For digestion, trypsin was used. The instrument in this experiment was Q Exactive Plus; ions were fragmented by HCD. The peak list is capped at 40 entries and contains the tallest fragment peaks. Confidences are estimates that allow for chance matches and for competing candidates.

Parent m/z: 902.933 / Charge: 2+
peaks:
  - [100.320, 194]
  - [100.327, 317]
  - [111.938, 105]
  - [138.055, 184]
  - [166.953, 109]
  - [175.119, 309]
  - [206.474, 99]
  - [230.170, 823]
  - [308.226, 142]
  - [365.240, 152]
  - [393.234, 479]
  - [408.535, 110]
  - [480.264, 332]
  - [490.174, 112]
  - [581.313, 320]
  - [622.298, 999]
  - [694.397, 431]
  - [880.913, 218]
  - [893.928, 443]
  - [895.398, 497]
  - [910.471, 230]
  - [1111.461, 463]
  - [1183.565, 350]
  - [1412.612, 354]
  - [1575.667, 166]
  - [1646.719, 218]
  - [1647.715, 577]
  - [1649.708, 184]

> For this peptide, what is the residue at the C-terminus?
Arginine (R).

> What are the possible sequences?
(+229.16)-YSTISEGTDC(+57.02)SISR [99%]

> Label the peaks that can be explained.
622.30 y5 | 230.17 intact tag | 895.40 y8 | 393.23 b1 | 1111.46 y10 | 893.93 prec-H2O 2+ | 694.40 b4 | 1183.57 b9 | 480.26 b2 | 581.31 b3 | 175.12 y1 | 910.47 b6 | 365.24 a1

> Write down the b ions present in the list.
b1, b2, b3, b4, b6 and b9.

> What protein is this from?
Cell division cycle associated 2 (CDCA2, A0A3Q3AKP0), residues 434 to 447.